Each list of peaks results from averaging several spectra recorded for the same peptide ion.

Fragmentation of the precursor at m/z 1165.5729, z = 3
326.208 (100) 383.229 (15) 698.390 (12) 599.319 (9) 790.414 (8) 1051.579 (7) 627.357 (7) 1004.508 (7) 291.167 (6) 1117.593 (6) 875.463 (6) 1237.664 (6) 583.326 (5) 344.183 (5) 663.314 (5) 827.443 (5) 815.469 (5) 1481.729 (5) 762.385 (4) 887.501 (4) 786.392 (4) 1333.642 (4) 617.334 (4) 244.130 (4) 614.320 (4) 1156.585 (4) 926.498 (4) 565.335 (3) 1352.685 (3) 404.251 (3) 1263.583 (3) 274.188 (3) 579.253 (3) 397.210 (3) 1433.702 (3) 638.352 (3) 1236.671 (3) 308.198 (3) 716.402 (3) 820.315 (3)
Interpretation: QQQQTLMQQIAQMTQQVEDWGYLNSLIGSK
Conf.: 0.60
Other possibilities: -
Matched peaks: 1051.58 [y10+], 291.17 [y3+], 1237.66 [y11+], 1481.73 [y13+], 1352.69 [y12+], 404.25 [y4+]

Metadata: The analysed material came from Escherichia coli. Fragmentation was carried out by HCD.